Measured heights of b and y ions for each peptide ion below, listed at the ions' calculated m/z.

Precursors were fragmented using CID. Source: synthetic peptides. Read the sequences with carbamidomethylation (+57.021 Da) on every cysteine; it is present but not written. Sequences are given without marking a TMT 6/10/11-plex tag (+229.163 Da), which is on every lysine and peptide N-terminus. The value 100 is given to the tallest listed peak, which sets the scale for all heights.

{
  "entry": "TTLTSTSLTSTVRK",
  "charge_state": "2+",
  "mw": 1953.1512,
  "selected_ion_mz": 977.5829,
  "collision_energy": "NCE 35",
  "mz_array": [331.218,376.276,432.266,532.377,545.350,631.445,646.397,654.888,705.412,732.493,733.429,761.954,789.949,812.478,819.525,834.477,920.573,921.509,1033.657,1034.593,1120.689,1135.641,1221.736,1222.673,1308.768,1409.816,1422.789,1522.900,1578.890,1623.948],
  "intensity_array": [19,54,31,15,38,12,38,4,12,12,27,12,77,27,35,27,62,50,23,35,46,19,42,23,69,100,8,31,27,42],
  "ion": ["b1","y1","b2","y2","b3","y3","b4","y10²⁺","y11²⁺","y4","b5","y12²⁺","b13²⁺","y13²⁺","y5","b6","y6","b7","y7","b8","y8","b9","y9","b10","y10","y11","b12","y12","b13","y13"]
}

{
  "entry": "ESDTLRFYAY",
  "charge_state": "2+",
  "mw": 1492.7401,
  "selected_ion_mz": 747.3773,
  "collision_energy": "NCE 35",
  "mz_array": [253.118,359.213,360.179,446.245,466.256,467.245,539.790,561.272,563.250,621.322,656.840,662.319,719.351,775.404,832.435,931.505,933.483,1048.510,1135.542,1241.636,1312.673],
  "intensity_array": [3,10,1,3,26,3,8,100,4,30,56,12,4,6,5,2,80,4,12,1,1],
  "ion": ["y2","b1","y5²⁺","b2","b6²⁺","y7²⁺","b7²⁺","b3","y4","b8²⁺","b9²⁺","b4","y5","b5","y6","b6","y7","y8","y9","b8","b9"]
}

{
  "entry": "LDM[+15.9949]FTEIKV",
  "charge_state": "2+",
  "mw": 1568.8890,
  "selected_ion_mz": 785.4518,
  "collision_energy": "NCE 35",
  "mz_array": [343.254,458.281,475.344,556.815,588.428,605.317,717.471,726.912,752.385,818.518,853.433,965.587,982.475,1095.559,1112.622,1227.649],
  "intensity_array": [17,100,23,1,37,8,15,80,13,13,4,15,17,13,37,11],
  "ion": ["b1","b2","y2","y7²⁺","y3","b3","y4","b8²⁺","b4","y5","b5","y6","b6","b7","y7","y8"]
}

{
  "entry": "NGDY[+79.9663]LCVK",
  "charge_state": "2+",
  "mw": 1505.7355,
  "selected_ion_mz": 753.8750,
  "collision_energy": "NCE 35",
  "mz_array": [344.213,374.733,376.276,401.235,475.344,516.262,582.272,635.375,748.459,759.291,872.375,991.489,1032.406,1106.516,1131.474,1163.537],
  "intensity_array": [26,4,69,9,21,100,3,26,6,4,20,80,16,11,43,33],
  "ion": ["b1","y4²⁺","y1","b2","y2","b3","y7²⁺","y3","y4","b4","b5","y5","b6","y6","b7","y7"]
}

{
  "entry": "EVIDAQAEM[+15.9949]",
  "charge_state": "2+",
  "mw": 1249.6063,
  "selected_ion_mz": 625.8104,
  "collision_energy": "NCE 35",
  "mz_array": [295.096,366.133,458.281,494.192,565.229,571.365,680.256,686.392,757.429,793.340,885.488,956.525,1085.568],
  "intensity_array": [23,38,10,21,15,36,13,18,28,5,100,69,95],
  "ion": ["y2","y3","b2","y4","y5","b3","y6","b4","b5","y7","b6","b7","b8"]
}

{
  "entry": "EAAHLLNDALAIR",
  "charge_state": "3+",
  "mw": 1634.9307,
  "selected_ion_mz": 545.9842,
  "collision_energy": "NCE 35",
  "mz_array": [175.119,288.203,319.677,329.698,359.240,376.219,386.719,430.250,432.761,443.261,472.324,489.782,499.803,501.287,543.361,568.333,582.814,603.851,638.346,639.356,658.388,674.875,731.417,751.430,772.431,885.515,998.599],
  "intensity_array": [3,3,99,2,9,100,2,4,28,3,12,25,21,33,1,3,12,2,34,22,14,22,3,2,52,36,8],
  "ion": ["y1","y2","b4²⁺","y6²⁺","y3","b5²⁺","y7²⁺","b2","b6²⁺","y8²⁺","y4","b7²⁺","y9²⁺","b3","y5","y10²⁺","b9²⁺","y11²⁺","b4","b10²⁺","y6","b11²⁺","b12²⁺","b5","y7","y8","y9"]
}

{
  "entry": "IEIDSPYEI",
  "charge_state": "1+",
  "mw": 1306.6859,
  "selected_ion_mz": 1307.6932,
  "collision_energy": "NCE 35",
  "mz_array": [472.297,521.261,585.381,700.408,787.440,884.493,965.446,1047.556,1176.599],
  "intensity_array": [15,3,11,100,44,4,2,17,72],
  "ion": ["b2","y4","b3","b4","b5","b6","y8","b7","b8"]
}

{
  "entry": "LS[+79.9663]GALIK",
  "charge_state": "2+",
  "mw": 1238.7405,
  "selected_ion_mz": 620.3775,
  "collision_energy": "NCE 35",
  "mz_array": [343.254,376.276,489.360,510.253,567.274,602.444,638.311,673.481,730.502,751.395,864.479,897.501],
  "intensity_array": [23,50,34,20,5,33,20,10,100,21,25,9],
  "ion": ["b1","y1","y2","b2","b3","y3","b4","y4","y5","b5","b6","y6"]
}

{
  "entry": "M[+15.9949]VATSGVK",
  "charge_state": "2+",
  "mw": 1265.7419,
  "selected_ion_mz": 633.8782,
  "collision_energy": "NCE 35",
  "mz_array": [360.726,376.276,377.206,445.779,475.344,476.274,532.366,547.311,619.398,648.359,720.445,735.391,791.482,792.412,890.551,891.481],
  "intensity_array": [8,100,61,3,24,42,39,34,58,18,71,16,89,29,84,53],
  "ion": ["y5²⁺","y1","b1","y7²⁺","y2","b2","y3","b3","y4","b4","y5","b5","y6","b6","y7","b7"]
}

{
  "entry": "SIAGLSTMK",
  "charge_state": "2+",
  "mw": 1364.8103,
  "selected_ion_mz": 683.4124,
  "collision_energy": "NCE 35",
  "mz_array": [317.202,376.276,430.286,501.323,507.316,525.315,558.345,608.364,671.429,695.396,758.461,808.480,859.509,865.501,936.539,990.549,1049.623],
  "intensity_array": [47,50,56,61,33,2,48,33,53,81,29,23,16,93,100,15,33],
  "ion": ["b1","y1","b2","b3","y2","y8²⁺","b4","y3","b5","y4","b6","y5","b7","y6","y7","b8","y8"]
}

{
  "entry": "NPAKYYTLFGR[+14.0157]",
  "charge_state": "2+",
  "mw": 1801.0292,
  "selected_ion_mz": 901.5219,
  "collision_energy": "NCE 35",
  "mz_array": [344.213,393.224,441.266,506.309,512.303,516.816,598.347,607.356,648.871,705.413,729.919,770.420,778.948,807.458,869.561,933.483,1032.624,1195.688,1290.741,1296.735,1361.778,1409.819,1458.831,1556.888,1613.909],
  "intensity_array": [25,4,2,2,4,3,11,7,27,33,100,11,38,26,46,16,7,7,6,5,3,5,36,4,4],
  "ion": ["b1","y3","b2","y4","b3","b5²⁺","b6²⁺","y5","b7²⁺","b8²⁺","y10²⁺","y6","b9²⁺","b10²⁺","b4","y7","b5","b6","y8","b7","y9","b8","y10","b9","b10"]
}

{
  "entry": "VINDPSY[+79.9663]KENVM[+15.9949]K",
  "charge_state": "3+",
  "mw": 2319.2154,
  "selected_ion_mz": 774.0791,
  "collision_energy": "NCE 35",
  "mz_array": [329.239,376.276,442.323,523.311,556.366,611.865,622.380,671.393,728.386,733.380,736.422,776.896,792.907,825.422,849.929,865.465,882.936,899.463,939.957,972.981,996.499],
  "intensity_array": [3,3,3,1,3,1,2,83,4,1,6,9,5,100,4,1,2,8,3,4,8],
  "ion": ["b1","y1","b2","y2","b3","y6²⁺","y3","b4","b8²⁺","y7²⁺","y4","y8²⁺","b9²⁺","y9²⁺","b10²⁺","y5","y10²⁺","b11²⁺","y11²⁺","b12²⁺","y12²⁺"]
}